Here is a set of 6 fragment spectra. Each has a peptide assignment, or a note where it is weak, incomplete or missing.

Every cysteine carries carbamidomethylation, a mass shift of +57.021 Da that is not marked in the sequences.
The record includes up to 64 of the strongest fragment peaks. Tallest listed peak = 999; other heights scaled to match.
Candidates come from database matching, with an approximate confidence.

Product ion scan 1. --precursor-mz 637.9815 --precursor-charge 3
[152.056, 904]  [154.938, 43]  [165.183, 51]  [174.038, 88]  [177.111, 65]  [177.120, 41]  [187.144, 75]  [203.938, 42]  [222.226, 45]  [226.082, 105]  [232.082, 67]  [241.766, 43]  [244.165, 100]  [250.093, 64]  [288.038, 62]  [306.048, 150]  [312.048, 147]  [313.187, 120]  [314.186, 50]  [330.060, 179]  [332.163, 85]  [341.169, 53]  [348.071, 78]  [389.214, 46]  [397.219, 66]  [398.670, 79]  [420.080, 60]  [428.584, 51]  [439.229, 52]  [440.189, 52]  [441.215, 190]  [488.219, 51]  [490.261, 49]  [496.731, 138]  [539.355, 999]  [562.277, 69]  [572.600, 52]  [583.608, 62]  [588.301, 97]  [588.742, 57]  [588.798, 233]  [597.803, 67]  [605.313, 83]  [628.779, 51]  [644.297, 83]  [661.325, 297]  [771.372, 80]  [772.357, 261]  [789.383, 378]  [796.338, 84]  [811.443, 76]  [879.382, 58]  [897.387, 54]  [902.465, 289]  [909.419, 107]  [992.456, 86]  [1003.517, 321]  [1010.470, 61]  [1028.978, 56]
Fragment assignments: none
Candidates: no reliable match

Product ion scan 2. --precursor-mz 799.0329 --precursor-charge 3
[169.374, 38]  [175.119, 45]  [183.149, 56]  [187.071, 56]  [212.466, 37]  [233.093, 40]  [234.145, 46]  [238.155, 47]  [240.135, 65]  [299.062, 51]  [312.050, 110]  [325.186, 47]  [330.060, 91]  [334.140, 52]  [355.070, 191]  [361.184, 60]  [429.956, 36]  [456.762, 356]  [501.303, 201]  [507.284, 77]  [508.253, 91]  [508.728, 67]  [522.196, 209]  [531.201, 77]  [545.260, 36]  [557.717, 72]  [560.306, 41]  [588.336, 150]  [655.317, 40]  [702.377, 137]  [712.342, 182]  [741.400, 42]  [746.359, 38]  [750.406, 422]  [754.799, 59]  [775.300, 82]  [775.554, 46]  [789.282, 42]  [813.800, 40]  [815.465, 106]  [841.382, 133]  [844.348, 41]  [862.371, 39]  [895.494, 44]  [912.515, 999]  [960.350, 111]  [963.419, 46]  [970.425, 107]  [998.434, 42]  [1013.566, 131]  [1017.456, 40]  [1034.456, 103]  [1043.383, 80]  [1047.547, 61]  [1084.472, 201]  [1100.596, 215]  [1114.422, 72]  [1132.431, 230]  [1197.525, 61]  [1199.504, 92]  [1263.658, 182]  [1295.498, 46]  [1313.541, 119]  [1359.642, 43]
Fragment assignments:
234.145  y(2) +SK
501.303  y(5) +PGL
588.336  y(6) +S
702.377  y(7) +N
815.465  y(8) +L
912.515  y(9) +P
456.762  y(9)^2
1013.566  y(10) +T
507.284  y(10)^2
1100.596  y(11) +S
1263.658  y(12) +Y
789.282  b(7)
960.350  b(9) +GN
531.201  b(10)^2 +T
1132.431  b(11) +A
1295.498  b(12) +Y
895.494  y(9)-17
862.371  b(9)-98
963.419  b(10)-98
1043.383  b(10)-18
522.196  b(10)-18^2
1034.456  b(11)-98
1114.422  b(11)-18
557.717  b(11)-18^2
1197.525  b(12)-98
325.186  int(PLN)
Candidates: {"KS[+79.9663]SFGSDGNTAYSTPLNSPGLSK": "35%", "KSS[+79.9663]FGSDGNTAYSTPLNSPGLSK": "30%", "KSSFGS[+79.9663]DGNTAYSTPLNSPGLSK": "30%"}

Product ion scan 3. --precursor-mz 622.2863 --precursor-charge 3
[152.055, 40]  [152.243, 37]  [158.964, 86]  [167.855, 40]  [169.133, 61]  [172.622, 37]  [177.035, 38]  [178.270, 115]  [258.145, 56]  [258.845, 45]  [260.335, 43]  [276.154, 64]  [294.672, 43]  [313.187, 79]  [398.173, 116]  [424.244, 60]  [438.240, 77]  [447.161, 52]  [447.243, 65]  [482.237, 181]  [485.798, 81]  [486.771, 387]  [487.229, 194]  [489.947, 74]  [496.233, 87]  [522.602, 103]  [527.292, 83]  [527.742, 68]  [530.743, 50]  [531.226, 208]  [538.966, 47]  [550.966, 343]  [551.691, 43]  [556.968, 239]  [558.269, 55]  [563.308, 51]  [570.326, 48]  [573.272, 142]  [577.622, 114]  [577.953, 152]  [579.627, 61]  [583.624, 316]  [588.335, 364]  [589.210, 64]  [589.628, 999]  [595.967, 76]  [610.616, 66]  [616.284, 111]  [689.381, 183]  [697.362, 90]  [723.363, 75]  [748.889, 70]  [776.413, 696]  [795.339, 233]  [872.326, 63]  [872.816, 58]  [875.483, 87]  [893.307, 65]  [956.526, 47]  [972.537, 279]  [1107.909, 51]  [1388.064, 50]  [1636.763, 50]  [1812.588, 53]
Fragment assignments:
276.154  y(2) +EK
588.335  y(5) +PSK
294.672  y(5)^2
689.381  y(6) +T
776.413  y(7) +S
875.483  y(8) +V
438.240  y(8)^2
972.537  y(9) +P
486.771  y(9)^2
748.889  y(13)^2
893.307  b(7)
447.161  b(7)^2
258.145  y(2)-18
570.326  y(5)-18
527.292  b(5)-98
398.173  b(7)-98^2
496.233  b(9)-98^2
589.628  prec-98^3
616.284  prec-18^3
313.187  int(PSK)
Candidates: {"S[+79.9663]NSKKS[+79.9663]TPVSTPSKEK": "55%", "S[+79.9663]NSKKST[+79.9663]PVSTPSKEK": "25%", "SNS[+79.9663]KKS[+79.9663]TPVSTPSKEK": "10%"}

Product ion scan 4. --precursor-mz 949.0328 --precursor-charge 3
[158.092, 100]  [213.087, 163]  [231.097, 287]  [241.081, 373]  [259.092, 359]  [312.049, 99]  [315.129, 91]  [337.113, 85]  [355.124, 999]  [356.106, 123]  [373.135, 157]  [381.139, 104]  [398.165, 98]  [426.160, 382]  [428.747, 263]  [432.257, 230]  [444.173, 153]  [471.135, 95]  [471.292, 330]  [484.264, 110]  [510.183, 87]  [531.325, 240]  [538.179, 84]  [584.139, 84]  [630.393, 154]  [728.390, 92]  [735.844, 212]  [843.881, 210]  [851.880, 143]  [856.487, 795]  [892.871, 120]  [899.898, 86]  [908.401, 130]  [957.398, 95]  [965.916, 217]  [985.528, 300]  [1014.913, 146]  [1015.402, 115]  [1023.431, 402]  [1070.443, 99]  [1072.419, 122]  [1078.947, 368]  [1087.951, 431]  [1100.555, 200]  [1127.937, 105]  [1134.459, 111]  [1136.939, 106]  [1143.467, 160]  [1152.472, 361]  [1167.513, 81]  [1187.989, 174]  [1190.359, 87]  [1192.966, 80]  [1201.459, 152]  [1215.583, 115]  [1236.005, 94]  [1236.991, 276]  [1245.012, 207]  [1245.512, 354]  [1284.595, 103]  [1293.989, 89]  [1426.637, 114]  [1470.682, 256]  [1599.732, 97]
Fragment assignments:
432.257  y(3) +REK
531.325  y(4) +V
630.393  y(5) +V
856.487  y(7) +PE
428.747  y(7)^2
985.528  y(8) +E
1100.555  y(9) +D
1215.583  y(10) +D
892.871  y(14)^2
957.398  y(15)^2 +E
1014.913  y(16)^2 +D
1072.419  y(17)^2 +D
1136.939  y(18)^2 +E
1201.459  y(19)^2 +E
1293.989  y(21)^2 +NA
259.092  b(2) +EE
373.135  b(3) +N
444.173  b(4) +A
484.264  y(8)-18^2
1284.595  y(11)-98
1470.682  y(12)-98
735.844  y(12)-98^2
1599.732  y(13)-98
843.881  y(14)-98^2
908.401  y(15)-98^2
965.916  y(16)-98^2
1023.431  y(17)-98^2
1087.951  y(18)-98^2
1127.937  y(18)-18^2
1152.472  y(19)-98^2
1187.989  y(20)-98^2
1245.012  y(21)-98^2
241.081  b(2)-18
355.124  b(3)-18
356.106  b(3)-17
426.160  b(4)-18
231.097  a(2)
315.129  int(ENA)
584.139  int(WS[+79.9663]DD)
1015.402  y(16)^2 isotope
1245.512  y(21)-98^2 isotope
Candidates: {"EENAEEDDESEWS[+79.9663]DDEPEVVREK": "98%"}
Mass error: -0.2 ppm

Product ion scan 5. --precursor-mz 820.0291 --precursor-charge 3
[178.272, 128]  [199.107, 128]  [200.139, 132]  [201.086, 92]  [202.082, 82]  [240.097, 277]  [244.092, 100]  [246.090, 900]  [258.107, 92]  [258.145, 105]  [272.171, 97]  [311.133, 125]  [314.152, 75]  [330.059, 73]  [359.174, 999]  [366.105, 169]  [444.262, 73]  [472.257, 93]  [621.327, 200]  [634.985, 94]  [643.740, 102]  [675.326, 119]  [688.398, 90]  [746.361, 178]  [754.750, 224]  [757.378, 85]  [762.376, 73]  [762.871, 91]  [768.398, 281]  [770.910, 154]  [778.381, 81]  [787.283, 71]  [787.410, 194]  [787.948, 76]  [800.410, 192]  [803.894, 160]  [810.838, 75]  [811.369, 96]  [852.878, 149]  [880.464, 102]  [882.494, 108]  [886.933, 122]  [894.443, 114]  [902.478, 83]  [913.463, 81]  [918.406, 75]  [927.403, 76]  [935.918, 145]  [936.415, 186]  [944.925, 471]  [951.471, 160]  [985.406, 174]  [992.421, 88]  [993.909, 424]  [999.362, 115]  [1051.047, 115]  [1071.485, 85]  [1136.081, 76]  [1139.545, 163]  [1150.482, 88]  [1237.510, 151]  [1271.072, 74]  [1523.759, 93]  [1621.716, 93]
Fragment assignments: none
Candidates: no confident match

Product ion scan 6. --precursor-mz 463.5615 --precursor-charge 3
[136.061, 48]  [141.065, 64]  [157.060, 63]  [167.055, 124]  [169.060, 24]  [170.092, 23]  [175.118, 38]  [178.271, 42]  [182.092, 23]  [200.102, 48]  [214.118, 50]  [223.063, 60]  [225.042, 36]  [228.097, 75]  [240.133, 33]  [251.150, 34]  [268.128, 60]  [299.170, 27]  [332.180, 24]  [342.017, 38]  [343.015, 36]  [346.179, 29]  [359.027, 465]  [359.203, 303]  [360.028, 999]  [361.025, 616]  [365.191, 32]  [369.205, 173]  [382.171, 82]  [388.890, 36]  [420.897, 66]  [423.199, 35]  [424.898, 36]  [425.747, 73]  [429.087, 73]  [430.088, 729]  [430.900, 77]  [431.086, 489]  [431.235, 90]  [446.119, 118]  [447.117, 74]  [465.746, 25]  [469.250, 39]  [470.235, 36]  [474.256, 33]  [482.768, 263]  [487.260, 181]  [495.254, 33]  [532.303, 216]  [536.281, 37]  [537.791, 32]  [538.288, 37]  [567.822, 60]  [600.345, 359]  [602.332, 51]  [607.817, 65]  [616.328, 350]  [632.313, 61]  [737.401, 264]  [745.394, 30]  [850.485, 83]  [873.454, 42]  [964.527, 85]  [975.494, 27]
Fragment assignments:
175.118  y(1) +R
359.203  y(3) +PS
487.260  y(4) +Q
600.345  y(5) +L
737.401  y(6) +H
369.205  y(6)^2
850.485  y(7) +L
425.747  y(7)^2
964.527  y(8) +N
482.768  y(8)^2
532.303  y(9)^2 +V
567.822  y(10)^2 +A
469.250  y(4)-18
470.235  y(4)-17
474.256  y(8)-17^2
602.332  y(11)-98^2
157.060  b(2)-98
228.097  b(3)-98
346.179  b(7)-98^2
430.900  prec-98^3
365.191  int(NLH)
431.235  prec-98^3 isotope
Candidates: {"SS[+79.9663]AVNLHLQPSR": "90%", "S[+79.9663]SAVNLHLQPSR": "10%"}
Mass error: +1.3 ppm

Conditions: Species listed for the study: Saccharomyces cerevisiae and Homo sapiens. Spectrometer: Orbitrap Fusion Lumos.